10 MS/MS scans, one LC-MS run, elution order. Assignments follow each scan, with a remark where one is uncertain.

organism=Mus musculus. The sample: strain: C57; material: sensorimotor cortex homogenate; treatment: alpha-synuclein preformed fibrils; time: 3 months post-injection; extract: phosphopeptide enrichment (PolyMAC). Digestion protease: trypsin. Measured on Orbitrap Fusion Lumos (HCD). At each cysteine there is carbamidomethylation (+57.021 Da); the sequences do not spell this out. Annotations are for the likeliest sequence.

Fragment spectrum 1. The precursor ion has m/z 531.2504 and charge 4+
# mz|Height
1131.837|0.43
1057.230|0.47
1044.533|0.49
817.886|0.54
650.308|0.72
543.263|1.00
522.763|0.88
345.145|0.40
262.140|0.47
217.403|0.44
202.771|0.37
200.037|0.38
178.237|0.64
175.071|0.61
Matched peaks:
b2	175.071
y2	262.140
b4-H2O	345.145
y9 2+	522.763
y9	1044.533
Rank 1: SSSTDQKESQPPEKTTEDK (tentative)
Precursor neutral mass: 2120.972 Da

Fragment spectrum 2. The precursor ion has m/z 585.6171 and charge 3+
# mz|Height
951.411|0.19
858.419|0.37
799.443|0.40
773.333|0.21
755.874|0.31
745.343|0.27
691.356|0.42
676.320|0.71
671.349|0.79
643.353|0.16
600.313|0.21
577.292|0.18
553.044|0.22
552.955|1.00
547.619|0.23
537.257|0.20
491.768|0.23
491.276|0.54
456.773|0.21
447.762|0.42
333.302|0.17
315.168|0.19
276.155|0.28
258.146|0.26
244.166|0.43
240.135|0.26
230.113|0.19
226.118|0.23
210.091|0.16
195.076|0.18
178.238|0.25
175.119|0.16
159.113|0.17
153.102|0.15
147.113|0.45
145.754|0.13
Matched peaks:
y1	147.113
a2	159.113
y2-H2O	258.146
y2	276.155
b9-H2O 2+	447.762
b9 2+	456.773
b10-H3PO4 2+	491.276
precursor-H3PO4 3+	552.955
b6	600.313
a7	643.353
b7	671.349
y6	676.320
b14-H3PO4 2+	691.356
y7-H3PO4	745.343
b15-H3PO4 2+	755.874
b8	799.443
y8-H3PO4	858.419
Rank 1: SVRGEAAKLS(ph)PSSEEK (good)
Modified residues: phosphorylation on S10; Chemical formula: C69H120N21O30P; Monoisotopic mass: 1753.8248 Da; Error: +2.7 ppm; Backbone bonds with an ion: 7 of 15; Precursor neutral mass: 1753.829 Da; Order not fixed by the main ion series: S1-A6, P11-E14

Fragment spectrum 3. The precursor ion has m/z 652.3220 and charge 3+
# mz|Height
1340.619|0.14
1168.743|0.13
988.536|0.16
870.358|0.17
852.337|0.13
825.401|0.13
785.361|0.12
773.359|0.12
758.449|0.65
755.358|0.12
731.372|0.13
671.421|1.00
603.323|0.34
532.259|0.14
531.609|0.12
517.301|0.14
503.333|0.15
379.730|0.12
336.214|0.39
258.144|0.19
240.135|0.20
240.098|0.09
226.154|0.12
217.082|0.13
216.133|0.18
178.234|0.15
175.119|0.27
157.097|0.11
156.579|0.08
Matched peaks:
y1	175.119
b2	216.133
internal DT	217.082
y6 2+	336.214
y7 2+	379.730
y4	503.333
y6	671.421
y7	758.449
b8-H2O	852.337
b8	870.358
y9	988.536
Rank 1: KSTS(ph)IDTGPTESPASLKR (speculative); else KSTSIDT(ph)GPTESPASLKR (speculative); else KS(ph)TSIDTGPTESPASLKR (speculative); else KST(ph)SIDTGPTESPASLKR (speculative)
Positional isomers that this scan does not fully resolve.
Precursor neutral mass: 1953.944 Da

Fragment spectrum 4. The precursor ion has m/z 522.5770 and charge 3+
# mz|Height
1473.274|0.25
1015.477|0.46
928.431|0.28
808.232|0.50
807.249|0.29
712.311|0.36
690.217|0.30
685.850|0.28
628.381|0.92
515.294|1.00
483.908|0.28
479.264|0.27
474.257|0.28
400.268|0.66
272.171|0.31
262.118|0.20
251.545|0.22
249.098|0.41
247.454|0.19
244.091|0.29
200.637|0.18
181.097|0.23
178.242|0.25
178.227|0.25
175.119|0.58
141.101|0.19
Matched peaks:
y1	175.119
y3 2+	200.637
b2-NH3	249.098
y2	272.171
y3	400.268
y4	515.294
y5	628.381
b6-H2O	807.249
b6-NH3	808.232
Rank 1: QHS(ph)YDNILDKPR (tentative); else QHSY(ph)DNILDKPR (speculative)
Positional isomers that this scan does not fully resolve.
Precursor neutral mass: 1564.709 Da

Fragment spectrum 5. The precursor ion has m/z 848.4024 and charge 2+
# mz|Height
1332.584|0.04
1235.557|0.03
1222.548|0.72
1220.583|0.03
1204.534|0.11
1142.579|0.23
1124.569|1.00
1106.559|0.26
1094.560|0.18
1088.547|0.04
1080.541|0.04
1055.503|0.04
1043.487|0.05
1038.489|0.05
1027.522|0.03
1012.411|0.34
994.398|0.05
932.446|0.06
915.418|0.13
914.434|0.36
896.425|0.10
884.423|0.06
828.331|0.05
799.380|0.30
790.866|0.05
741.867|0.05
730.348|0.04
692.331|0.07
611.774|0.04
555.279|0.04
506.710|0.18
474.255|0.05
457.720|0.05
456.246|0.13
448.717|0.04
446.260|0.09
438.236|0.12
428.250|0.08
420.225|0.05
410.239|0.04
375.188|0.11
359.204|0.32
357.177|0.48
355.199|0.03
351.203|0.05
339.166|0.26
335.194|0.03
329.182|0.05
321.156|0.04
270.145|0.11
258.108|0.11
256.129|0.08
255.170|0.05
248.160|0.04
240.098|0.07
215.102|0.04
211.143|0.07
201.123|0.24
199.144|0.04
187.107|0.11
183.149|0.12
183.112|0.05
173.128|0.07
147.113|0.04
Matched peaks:
a2	173.128
b2-H2O	183.112
internal PL-CO	183.149
internal SV	187.107
b2	201.123
internal PL	211.143
b3-H2O	270.145
internal LPSG	355.199
b4-H2O	357.177
y3	359.204
b4	375.188
a5	446.260
b5-H2O	456.246
y10-H3PO4 2+	457.720
b5	474.255
y10 2+	506.710
y12 2+	611.774
y8-H3PO4	730.348
y8	828.331
y10-H3PO4	914.434
y10-H2O	994.398
y10	1012.411
y11-H3PO4	1027.522
y12-H3PO4	1124.569
y12-H2O	1204.534
y12	1222.548
Rank 1: VTSSVPLPSGGTSS(ph)PSR (fair); else VTSSVPLPSGGTS(ph)SPSR (speculative); else VTSSVPLPSGGT(ph)SSPSR (speculative)
Positional isomers that this scan does not fully resolve.
Precursor neutral mass: 1694.790 Da

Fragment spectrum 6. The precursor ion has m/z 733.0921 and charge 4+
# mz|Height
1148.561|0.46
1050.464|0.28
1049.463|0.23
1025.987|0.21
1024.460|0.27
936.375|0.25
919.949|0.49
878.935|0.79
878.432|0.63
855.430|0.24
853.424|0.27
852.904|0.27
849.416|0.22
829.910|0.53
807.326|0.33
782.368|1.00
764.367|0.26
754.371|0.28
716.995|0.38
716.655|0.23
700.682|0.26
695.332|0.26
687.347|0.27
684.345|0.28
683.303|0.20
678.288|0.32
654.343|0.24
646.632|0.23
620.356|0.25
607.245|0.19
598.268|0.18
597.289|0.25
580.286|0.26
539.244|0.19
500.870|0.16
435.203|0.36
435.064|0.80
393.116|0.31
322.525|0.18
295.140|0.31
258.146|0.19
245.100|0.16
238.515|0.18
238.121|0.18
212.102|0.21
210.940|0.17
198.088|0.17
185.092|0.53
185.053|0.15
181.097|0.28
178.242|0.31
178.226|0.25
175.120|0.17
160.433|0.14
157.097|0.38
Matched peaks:
a2	157.097
b2	185.092
internal SAV	258.146
internal PNT(ph)	393.116
y4	435.203
y6	607.245
y7	678.288
b7	683.303
y13 2+	687.347
y20 3+	716.655
y20 3+ isotope	716.995
a8	754.371
b8-H2O	764.367
b8	782.368
y8	807.326
y16 2+	829.910
y17 2+	878.432
y17 2+ isotope	878.935
y18-H3PO4 2+	919.949
y9	936.375
y10	1049.463
y10 isotope	1050.464
Rank 1: SPPDQSAVPNT(ph)PPSTPVKLEEAGDGCAK (good)
Modified residues: phosphorylation on T11; Chemical formula: C120H194N33O48PS; Monoisotopic mass: 2928.3212 Da; Error: +6.2 ppm; Backbone bonds with an ion: 12 of 27; Precursor neutral mass: 2928.339 Da; Order not fixed by the main ion series: S1-P2, P3-A7, P9-T11, P13-T15, P16-K18, G23-D24, G25-K28

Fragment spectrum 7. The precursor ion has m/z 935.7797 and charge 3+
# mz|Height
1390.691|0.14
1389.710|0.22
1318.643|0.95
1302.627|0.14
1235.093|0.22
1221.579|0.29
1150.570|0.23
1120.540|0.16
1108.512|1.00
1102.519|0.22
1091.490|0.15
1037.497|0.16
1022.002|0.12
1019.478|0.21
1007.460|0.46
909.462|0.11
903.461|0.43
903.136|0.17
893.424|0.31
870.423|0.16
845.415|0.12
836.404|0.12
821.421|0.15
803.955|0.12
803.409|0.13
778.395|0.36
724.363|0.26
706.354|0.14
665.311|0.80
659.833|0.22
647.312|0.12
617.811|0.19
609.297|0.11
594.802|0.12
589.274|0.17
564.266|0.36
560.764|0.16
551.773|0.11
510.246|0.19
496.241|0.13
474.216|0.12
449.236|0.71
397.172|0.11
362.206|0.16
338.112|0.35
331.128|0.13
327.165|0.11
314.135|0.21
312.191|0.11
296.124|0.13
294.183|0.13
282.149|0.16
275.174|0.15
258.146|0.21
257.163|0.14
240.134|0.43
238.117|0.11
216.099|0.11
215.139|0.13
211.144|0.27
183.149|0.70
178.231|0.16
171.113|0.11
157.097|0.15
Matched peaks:
b2	157.097
internal LP-CO	183.149
internal LP	211.144
internal IT	215.139
internal TN	216.099
b3-H3PO4	240.134
y2-H2O	257.163
y2-NH3	258.146
y2	275.174
internal PIT-H2O	294.183
internal PTD-H2O	296.124
internal PIT	312.191
internal PTD	314.135
internal TND	331.128
b3	338.112
y3	362.206
y4	449.236
b10-H3PO4 2+	510.246
y5	564.266
y6-H2O	647.312
y12 2+	659.833
y6	665.311
y7	778.395
b8-H3PO4	803.409
y8	893.424
precursor-H3PO4 3+	903.136
y16 2+	909.462
y9	1007.460
b10-H3PO4	1019.478
y10-NH3	1091.490
y10	1108.512
y11	1221.579
y12	1318.643
b13-H3PO4	1389.710
Rank 1: VGT(ph)PTDIHSEKELPITNDITDSSQK (good); else VGTPTDIHS(ph)EKELPITNDITDSSQK (speculative)
Positional isomers that this scan does not fully resolve.
Modified residues: phosphorylation on T3; Chemical formula: C115H190N31O48P; Monoisotopic mass: 2804.3117 Da; Error: +2.0 ppm; Backbone bonds with an ion: 14 of 24; Precursor neutral mass: 2804.317 Da; Order not fixed by the main ion series: V1-G2, P4-S9, E10-L13, Q24-K25

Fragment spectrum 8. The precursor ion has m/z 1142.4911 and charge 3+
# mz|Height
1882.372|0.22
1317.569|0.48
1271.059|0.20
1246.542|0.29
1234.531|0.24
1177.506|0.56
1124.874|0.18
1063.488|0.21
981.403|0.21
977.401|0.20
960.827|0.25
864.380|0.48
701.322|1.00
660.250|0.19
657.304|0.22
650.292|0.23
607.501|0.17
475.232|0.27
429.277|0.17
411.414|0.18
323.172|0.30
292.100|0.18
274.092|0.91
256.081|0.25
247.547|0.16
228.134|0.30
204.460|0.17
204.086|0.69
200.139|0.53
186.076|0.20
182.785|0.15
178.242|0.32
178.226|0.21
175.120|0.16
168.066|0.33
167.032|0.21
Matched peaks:
y1	175.120
a2	200.139
b2	228.134
y4	475.232
internal PVNHDS	650.292
b6	657.304
y6	701.322
y7	864.380
y10	1177.506
y11-H3PO4	1246.542
y12-H3PO4	1317.569
Rank 1: NLNNSNLFSPVNHDSEDLAS(ph)PSEYPENGER (good)
Modified residues: phosphorylation on S20; Chemical formula: C140H210N41O58P; Monoisotopic mass: 3424.4481 Da; Error: +1.0 ppm; Backbone bonds with an ion: 7 of 29; Precursor neutral mass: 3424.451 Da; Order not fixed by the main ion series: N1-L2, N3-N6, L7-S20, P21-E23, P25-E26, N27-E29

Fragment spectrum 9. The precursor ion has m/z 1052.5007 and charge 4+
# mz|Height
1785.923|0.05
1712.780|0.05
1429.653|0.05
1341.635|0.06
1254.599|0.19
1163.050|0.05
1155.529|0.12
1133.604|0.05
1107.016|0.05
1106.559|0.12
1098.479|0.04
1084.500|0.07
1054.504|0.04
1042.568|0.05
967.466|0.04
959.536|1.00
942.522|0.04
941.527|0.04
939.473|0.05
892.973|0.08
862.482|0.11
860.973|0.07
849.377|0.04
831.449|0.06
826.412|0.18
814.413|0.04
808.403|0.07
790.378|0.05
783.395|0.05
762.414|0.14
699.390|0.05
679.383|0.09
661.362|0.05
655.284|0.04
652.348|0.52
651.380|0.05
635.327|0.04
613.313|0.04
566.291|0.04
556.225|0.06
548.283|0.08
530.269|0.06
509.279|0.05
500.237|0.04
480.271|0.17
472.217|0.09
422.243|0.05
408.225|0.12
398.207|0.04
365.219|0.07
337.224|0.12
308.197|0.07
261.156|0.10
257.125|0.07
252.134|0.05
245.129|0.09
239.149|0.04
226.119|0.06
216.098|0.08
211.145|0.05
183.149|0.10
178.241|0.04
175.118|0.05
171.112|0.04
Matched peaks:
internal AV	171.112
internal IP-CO	183.149
internal IP	211.145
b2	216.098
internal PF	245.129
internal PGP	252.134
internal QQ	257.125
y2	261.156
internal PPL	308.197
internal IPGP	365.219
y3	408.225
internal PGPLG	422.243
b4	472.217
y8 2+	480.271
internal PTATE	500.237
internal PEEEA	556.225
y5-NH3	635.327
y5	652.348
internal PPLPFF	699.390
b7-H2O	808.403
b7	826.412
y17-CH4SO 2+	860.973
y7	862.482
y17 2+	892.973
y8	959.536
y9-CH4SO	1042.568
b9	1084.500
y9	1106.559
b10	1155.529
b22-H3PO4 2+	1163.050
b11	1254.599
b12	1341.635
b16-H3PO4	1712.780
Rank 1: SQQQKPEEEAVSSSQS(ph)PTATEIPGPLGSGLM(ox)PPLPFFNK (tentative); else SQQQKPEEEAVSSS(ph)QSPTATEIPGPLGSGLM(ox)PPLPFFNK (speculative); else SQQQKPEEEAVSS(ph)SQSPTATEIPGPLGSGLM(ox)PPLPFFNK (speculative)
Positional isomers that this scan does not fully resolve.
Precursor neutral mass: 4205.974 Da

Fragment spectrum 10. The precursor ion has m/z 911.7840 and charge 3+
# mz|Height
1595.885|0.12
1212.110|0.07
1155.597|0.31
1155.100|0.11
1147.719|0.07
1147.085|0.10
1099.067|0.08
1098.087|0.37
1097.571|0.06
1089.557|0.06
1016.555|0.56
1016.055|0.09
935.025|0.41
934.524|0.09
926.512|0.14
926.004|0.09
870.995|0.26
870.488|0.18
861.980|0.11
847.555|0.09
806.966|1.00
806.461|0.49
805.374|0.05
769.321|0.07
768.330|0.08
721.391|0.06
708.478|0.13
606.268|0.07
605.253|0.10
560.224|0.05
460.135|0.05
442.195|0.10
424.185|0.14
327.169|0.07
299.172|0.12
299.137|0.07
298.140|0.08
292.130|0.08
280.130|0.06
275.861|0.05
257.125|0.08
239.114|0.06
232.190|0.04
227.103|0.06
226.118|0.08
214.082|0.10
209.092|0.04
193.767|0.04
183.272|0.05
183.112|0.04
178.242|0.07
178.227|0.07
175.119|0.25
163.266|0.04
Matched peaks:
y1	175.119
b3-H3PO4	214.082
b4-H3PO4	327.169
b5-H3PO4	442.195
b6-H3PO4	605.253
y6	708.478
b7-H3PO4	768.330
y13 2+	806.461
y7-NH3	847.555
y14-NH3 2+	861.980
y14 2+	870.488
y14 2+ isotope	870.995
y15-NH3 2+	926.004
y15-NH3 2+ isotope	926.512
y15 2+	934.524
y16 2+	1016.055
y17 2+	1097.571
y18 2+	1155.100
Rank 1: SGS(ph)LDYYQQPGMYWIRPPLLIR (tentative); else S(ph)GSLDYYQQPGMYWIRPPLLIR (tentative)
Positional isomers that this scan does not fully resolve.
Precursor neutral mass: 2732.330 Da